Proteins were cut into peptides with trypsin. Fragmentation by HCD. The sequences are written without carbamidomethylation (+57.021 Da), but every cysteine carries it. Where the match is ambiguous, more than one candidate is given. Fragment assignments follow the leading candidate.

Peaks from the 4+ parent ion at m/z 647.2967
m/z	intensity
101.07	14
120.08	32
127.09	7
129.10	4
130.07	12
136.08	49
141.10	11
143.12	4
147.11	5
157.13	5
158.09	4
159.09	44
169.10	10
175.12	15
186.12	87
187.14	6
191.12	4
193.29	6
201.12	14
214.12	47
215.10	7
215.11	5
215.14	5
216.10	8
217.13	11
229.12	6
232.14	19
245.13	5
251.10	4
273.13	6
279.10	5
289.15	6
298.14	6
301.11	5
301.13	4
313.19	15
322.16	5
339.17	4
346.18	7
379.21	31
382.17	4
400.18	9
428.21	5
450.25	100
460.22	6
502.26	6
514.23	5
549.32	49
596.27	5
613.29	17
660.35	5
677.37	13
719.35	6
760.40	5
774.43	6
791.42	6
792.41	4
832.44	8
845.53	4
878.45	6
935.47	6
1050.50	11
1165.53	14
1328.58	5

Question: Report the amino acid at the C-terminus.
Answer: The residue is arginine (R).

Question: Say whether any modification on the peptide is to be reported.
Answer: Yep: deamidation on N14.

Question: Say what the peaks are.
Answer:
| m/z | ion |
|---|---|
| 101.07 | Imm-Q |
| 120.08 | Imm-F |
| 136.08 | Imm-Y |
| 158.09 | y1-NH3 |
| 159.09 | Imm-W |
| 175.12 | y1 |
| 186.12 | a2 |
| 214.12 | b2 |
| 215.10 | int VD |
| 215.11 | y2-NH3 |
| 216.10 | int TN |
| 217.13 | int PF-CO |
| 232.14 | y2 |
| 245.13 | int PF |
| 251.10 | int YD-CO |
| 273.13 | int NW-CO |
| 279.10 | int YD |
| 301.11 | int DGQ |
| 301.13 | int NW |
| 313.19 | b3 |
| 346.18 | int PFT |
| 379.21 | y3 |
| 400.18 | int VDGQ |
| 428.21 | b4 |
| 450.25 | y4 |
| 460.22 | int PFTN |
| 549.32 | y5 |
| 596.27 | b6-NH3 |
| 613.29 | b6 |
| 660.35 | y6-NH3 |
| 677.37 | y6 |
| 791.42 | y7 |
| 878.45 | y8 |
| 935.47 | y9 |
| 1050.50 | y10 |
| 1165.53 | y11 |
| 1328.58 | y12 |

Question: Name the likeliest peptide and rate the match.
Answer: NVVDGQPFTNWYDN(+0.98)GSNQVAFGR 99%